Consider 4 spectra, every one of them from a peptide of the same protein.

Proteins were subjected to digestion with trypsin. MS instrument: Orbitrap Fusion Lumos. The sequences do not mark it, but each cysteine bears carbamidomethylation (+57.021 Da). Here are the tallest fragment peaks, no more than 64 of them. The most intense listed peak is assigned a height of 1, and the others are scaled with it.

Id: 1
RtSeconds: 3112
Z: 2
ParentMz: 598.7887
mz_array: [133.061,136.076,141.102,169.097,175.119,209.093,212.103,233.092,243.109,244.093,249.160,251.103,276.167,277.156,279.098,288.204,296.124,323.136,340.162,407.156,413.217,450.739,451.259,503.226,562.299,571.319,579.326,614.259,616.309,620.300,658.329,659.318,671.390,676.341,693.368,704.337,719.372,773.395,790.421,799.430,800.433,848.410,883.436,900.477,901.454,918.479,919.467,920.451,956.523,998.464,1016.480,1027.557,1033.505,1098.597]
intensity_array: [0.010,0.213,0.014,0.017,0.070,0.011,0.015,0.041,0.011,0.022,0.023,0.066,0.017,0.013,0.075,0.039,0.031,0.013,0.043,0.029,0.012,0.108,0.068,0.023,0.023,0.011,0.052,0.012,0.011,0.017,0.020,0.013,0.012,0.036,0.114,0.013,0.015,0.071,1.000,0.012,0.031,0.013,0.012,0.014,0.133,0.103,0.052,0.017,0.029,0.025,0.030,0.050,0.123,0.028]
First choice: YDQPNQYLR
Estimated probability: 99%
Labelled peaks: 136.076 = Y immonium, 175.119 = y1, 212.103 = internal-PN, 243.109 = internal-NQ, 244.093 = internal-DQ, 249.160 = internal-YL-CO, 251.103 = a2, 277.156 = internal-YL, 279.098 = b2, 288.204 = y2, 340.162 = internal-QPN, 407.156 = b3, 503.226 = internal-PNQY, 562.299 = y4-NH3, 579.326 = y4, 616.309 = internal-PNQYL, 676.341 = y5-NH3, 693.368 = y5, 773.395 = y6-NH3, 790.421 = y6, 901.454 = y7-NH3, 918.479 = y7, 1016.480 = y8-NH3, 1033.505 = y8

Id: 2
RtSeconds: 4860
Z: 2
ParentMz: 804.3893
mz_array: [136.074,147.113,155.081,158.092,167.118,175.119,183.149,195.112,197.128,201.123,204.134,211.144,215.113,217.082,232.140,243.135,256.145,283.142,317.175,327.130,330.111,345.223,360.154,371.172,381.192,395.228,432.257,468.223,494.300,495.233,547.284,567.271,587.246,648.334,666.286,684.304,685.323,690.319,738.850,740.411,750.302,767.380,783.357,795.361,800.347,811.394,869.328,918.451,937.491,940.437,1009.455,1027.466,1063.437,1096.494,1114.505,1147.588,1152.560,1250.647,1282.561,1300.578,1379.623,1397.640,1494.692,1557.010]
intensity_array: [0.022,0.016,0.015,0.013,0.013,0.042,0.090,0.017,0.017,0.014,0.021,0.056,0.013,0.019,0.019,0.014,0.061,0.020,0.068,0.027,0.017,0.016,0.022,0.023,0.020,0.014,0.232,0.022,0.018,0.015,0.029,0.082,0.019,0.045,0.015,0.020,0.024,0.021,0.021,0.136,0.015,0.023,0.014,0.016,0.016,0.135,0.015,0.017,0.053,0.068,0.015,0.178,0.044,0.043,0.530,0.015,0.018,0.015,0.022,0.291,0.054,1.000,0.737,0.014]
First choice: IPPWSSEYTDSIGR
Estimated probability: 99%
Labelled peaks: 136.074 = Y immonium, 158.092 = y1-NH3, 167.118 = internal-PP-CO, 175.119 = y1, 183.149 = a2, 195.112 = internal-PP, 201.123 = internal-SI, 211.144 = b2, 215.113 = y2-NH3, 217.082 = internal-SE, 232.140 = y2, 345.223 = y3, 371.172 = internal-PWS, 381.192 = internal-PPW, 432.257 = y4, 468.223 = internal-PPWS, 547.284 = y5, 587.246 = internal-PWSSE, 648.334 = y6, 684.304 = internal-PPWSSE, 690.319 = y12-H2O 2+, 811.394 = y7, 940.437 = y8, 1009.455 = y9-H2O, 1027.466 = y9, 1096.494 = y10-H2O, 1114.505 = y10, 1282.561 = y11-H2O, 1300.578 = y11, 1379.623 = y12-H2O, 1397.640 = y12, 1494.692 = y13

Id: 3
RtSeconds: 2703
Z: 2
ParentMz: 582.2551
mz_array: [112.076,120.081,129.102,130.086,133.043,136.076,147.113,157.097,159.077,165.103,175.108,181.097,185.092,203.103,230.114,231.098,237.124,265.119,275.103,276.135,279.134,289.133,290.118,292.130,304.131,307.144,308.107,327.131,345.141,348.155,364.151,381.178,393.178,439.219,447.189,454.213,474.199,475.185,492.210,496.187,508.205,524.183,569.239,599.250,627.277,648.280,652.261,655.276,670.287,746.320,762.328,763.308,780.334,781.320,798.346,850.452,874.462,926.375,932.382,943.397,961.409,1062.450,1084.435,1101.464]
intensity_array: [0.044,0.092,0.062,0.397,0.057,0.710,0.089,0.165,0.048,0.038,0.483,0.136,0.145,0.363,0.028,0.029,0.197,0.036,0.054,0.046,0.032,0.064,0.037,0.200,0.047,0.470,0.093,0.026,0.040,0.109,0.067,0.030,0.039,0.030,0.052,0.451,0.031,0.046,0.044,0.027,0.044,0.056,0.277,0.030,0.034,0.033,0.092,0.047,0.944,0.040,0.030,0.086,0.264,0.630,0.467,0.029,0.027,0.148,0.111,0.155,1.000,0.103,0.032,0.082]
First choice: TTYQTDFCK
Estimated probability: 99%
Labelled peaks: 120.081 = F immonium, 129.102 = y1-H2O, 130.086 = y1-NH3, 133.043 = C(cam) immonium, 136.076 = Y immonium, 147.113 = y1, 175.108 = a2, 185.092 = b2-H2O, 203.103 = b2, 230.114 = internal-QT, 237.124 = internal-TY-CO, 265.119 = internal-TY, 289.133 = y2-H2O, 290.118 = y2-NH3, 292.130 = internal-YQ, 307.144 = y2, 308.107 = internal-FC, 327.131 = y5-NH3 2+, 345.141 = internal-QTD, 348.155 = b3-H2O, 364.151 = internal-TDF, 393.178 = internal-TYQ, 454.213 = y3, 492.210 = internal-QTDF, 508.205 = internal-YQTD, 524.183 = internal-TDFC, 569.239 = y4, 670.287 = y5, 780.334 = y6-H2O, 781.320 = y6-NH3, 798.346 = y6, 943.397 = y7-H2O, 961.409 = y7, 1062.450 = y8

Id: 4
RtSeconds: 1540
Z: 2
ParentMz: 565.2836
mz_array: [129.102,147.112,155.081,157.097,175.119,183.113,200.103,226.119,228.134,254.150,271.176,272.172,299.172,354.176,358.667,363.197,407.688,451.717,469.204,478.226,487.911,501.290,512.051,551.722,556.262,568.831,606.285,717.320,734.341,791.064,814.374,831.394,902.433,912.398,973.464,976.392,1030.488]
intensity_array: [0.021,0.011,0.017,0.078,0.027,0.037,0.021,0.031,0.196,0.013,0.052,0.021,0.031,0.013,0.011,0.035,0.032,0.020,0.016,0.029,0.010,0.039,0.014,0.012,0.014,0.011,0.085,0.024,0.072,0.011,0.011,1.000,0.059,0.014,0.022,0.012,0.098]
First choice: VGAAPQQDTSR
Estimated probability: 99%
Labelled peaks: 129.102 = a2, 157.097 = b2, 175.119 = y1, 200.103 = internal-GAA, 226.119 = internal-PQ, 228.134 = b3, 271.176 = a4, 299.172 = b4, 354.176 = internal-PQQ, 358.667 = y6-H2O 2+, 363.197 = y3, 407.688 = y7-NH3 2+, 451.717 = y8 2+, 469.204 = internal-PQQD, 478.226 = y4, 606.285 = y5, 717.320 = y6-NH3, 734.341 = y6, 814.374 = y7-NH3, 831.394 = y7, 902.433 = y8, 973.464 = y9, 1030.488 = y10

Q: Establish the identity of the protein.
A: Uncharacterized protein (g.23122, A0A1B6FGV6, Cuerna arida).

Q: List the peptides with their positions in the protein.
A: VGAAPQQDTSR (134-144), YDQPNQYLR (145-153), TTYQTDFCK (185-193), IPPWSSEYTDSIGR (288-301).

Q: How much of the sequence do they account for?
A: A total of 43 of 319 residues (13%).